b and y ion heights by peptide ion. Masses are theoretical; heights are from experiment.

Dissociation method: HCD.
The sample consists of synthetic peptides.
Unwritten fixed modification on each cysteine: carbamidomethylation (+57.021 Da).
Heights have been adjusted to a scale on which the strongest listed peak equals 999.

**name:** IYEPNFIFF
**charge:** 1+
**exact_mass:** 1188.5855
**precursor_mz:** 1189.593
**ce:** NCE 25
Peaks
[277.155,80] "b2"
[313.155,110] "y2"
[406.197,90] "b3"
[573.307,80] "y4"
[617.293,100] "b5"
[764.361,839] "b6"
[784.403,999] "y6"
[877.445,849] "b7"
[913.445,170] "y7"
[1024.514,330] "b8"

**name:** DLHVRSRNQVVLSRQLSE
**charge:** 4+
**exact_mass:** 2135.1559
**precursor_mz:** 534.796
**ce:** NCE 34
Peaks
[148.060,999] "y1"
[229.118,99] "b2"
[235.092,444] "y2"
[366.177,49] "b3"
[369.532,395] "b9(3+)"
[402.555,247] "b10(3+)"
[432.744,62] "b7(2+)"
[435.578,37] "b11(3+)"
[489.765,99] "b8(2+)"
[553.794,814] "b9(2+)"
[554.317,740] "b14(3+)"
[591.003,173] "y15(3+)"
[597.003,900] "b15(3+)"
[603.329,666] "b10(2+)"
[621.347,62] "b5"
[632.336,99] "y5"
[634.698,592] "b16(3+)"
[636.689,604] "y16(3+)"
[652.863,382] "b11(2+)"
[663.708,740] "b17(3+)"
[709.405,62] "b12(2+)"
[719.368,456] "y6"
[832.452,493] "y7"
[931.521,111] "y8"

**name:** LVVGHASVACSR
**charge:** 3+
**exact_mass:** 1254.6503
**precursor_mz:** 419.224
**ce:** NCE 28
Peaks
[175.119,30] "y1"
[213.160,240] "b2"
[247.113,20] "y4(2+)"
[262.151,50] "y2"
[422.182,130] "y3"
[444.211,739] "y8(2+)"
[472.722,509] "y9(2+)"
[493.219,350] "y4"
[506.309,10] "b5"
[522.256,999] "y10(2+)"
[571.790,380] "y11(2+)"
[592.287,160] "y5"
[664.378,30] "b7"
[679.319,639] "y6"
[750.356,649] "y7"
[887.415,20] "y8"
[944.437,60] "y9"

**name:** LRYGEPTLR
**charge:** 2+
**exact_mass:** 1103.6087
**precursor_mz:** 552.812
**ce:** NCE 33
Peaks
[175.119,687] "y1"
[270.192,187] "b2"
[486.303,874] "y4"
[496.270,125] "y8(2+)"
[619.320,812] "b5"
[672.367,375] "y6"
[817.420,375] "b7"
[835.431,999] "y7"
[930.504,250] "b8"

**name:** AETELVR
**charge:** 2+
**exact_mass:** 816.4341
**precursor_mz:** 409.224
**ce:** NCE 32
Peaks
[175.119,260] "y1"
[201.087,260] "b2"
[274.187,130] "y2"
[302.135,10] "b3"
[387.271,370] "y3"
[516.314,280] "y4"
[617.362,999] "y5"
[746.404,100] "y6"